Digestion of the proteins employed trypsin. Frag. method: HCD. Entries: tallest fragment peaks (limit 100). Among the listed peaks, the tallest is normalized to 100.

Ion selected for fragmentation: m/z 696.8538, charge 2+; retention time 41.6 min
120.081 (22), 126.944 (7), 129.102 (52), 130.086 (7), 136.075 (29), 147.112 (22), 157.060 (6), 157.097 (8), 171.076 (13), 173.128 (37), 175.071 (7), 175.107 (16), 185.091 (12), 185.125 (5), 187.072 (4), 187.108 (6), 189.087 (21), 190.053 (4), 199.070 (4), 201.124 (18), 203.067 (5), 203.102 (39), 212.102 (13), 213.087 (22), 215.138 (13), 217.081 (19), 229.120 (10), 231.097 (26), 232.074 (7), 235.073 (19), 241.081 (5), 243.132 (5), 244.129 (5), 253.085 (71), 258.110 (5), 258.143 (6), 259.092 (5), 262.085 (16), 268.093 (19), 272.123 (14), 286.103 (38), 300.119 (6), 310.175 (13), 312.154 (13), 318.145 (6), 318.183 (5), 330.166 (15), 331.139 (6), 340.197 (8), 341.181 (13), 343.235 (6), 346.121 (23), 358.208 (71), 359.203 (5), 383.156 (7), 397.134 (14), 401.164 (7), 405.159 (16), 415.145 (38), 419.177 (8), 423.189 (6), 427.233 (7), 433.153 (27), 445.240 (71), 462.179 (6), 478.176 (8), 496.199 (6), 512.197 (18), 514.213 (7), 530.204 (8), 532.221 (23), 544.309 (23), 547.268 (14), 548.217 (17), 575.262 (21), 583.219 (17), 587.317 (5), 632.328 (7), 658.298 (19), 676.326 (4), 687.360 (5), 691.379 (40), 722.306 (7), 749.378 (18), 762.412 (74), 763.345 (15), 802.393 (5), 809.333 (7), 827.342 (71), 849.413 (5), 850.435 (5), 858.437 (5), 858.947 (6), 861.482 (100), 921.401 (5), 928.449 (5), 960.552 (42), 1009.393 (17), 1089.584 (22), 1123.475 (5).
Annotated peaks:
147.112 → y1 +K
358.208 → y3 +PN
445.240 → y4 +S
544.309 → y5 +V
691.379 → y6 +F
762.412 → y7 +A
861.482 → y8 +V
960.552 → y9 +V
1089.584 → y10 +E
203.067 → b2 +DS
433.153 → b4 +TE
532.221 → b5 +V
849.413 → b8 +VAF
129.102 → y1-H2O
130.086 → y1-NH3
244.129 → y2-NH3
340.197 → y3-H2O
341.181 → y3-NH3
427.233 → y4-H2O
587.317 → y11-NH3 2+
286.103 → b3-H2O
415.145 → b4-H2O
514.213 → b5-H2O
175.071 → a2
405.159 → a4
312.154 → int. TEV-H2O
318.183 → int. VAF
330.166 → int. TEV
120.081 → immonium F
Leading candidate: DSTEVVAFVSPNK [0.99]
Intensity explained: 46%
Cleavages seen: 10 of 12